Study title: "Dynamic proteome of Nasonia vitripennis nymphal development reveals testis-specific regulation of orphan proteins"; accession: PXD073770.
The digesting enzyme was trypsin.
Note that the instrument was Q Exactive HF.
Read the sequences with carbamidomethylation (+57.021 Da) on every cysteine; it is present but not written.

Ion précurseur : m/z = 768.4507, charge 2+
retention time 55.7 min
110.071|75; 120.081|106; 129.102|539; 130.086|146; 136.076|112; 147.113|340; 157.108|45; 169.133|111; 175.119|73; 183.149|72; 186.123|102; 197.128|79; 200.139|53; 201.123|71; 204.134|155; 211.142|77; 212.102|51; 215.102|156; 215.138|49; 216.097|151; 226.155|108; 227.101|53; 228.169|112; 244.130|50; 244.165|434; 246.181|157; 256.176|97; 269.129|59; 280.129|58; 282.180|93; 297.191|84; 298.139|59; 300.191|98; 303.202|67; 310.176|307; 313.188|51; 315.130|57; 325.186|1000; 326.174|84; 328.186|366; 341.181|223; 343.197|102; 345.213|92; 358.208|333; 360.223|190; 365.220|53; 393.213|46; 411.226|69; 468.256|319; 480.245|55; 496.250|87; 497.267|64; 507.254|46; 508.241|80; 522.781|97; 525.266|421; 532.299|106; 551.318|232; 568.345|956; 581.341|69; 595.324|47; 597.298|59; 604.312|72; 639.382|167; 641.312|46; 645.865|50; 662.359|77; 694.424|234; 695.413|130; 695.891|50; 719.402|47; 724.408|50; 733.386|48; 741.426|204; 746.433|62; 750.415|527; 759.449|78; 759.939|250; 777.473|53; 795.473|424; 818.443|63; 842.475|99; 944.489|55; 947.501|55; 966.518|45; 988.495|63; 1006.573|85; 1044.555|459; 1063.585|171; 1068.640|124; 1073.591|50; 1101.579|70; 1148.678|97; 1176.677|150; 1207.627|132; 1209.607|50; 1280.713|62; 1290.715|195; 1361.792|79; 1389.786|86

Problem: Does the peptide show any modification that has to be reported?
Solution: No, none to report.

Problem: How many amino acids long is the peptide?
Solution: Length: 14 residues.

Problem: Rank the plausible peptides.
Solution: RVPDIITPNGLNVK, 0.99

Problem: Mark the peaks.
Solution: 129.102 y1-H2O | 130.086 y1-NH3 | 147.113 y1 | 228.169 y2-H2O | 246.181 y2 | 256.176 b2 | 326.174 int PDI | 343.197 y3-NH3 | 360.223 y3 | 468.256 b4 | 496.250 int PNGLN | 532.299 b10^2+ | 581.341 b5 | 645.865 b12^2+ | 694.424 b6 | 724.408 y7-NH3 | 741.426 y7 | 759.449 prec-H2O^2+ | 759.939 prec-NH3^2+ | 795.473 b7 | 842.475 y8 | 1006.573 b9 | 1063.585 b10 | 1068.640 y10 | 1148.678 a11 | 1176.677 b11 | 1280.713 y12 | 1290.715 b12 | 1361.792 y13-H2O | 1389.786 b13

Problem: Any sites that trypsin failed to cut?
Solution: 1 missed, following R1.

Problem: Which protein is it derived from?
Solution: Glycogen [starch] synthase (A0A7M7R231), residues 283 to 296; it is shared, with other genes numbering 2.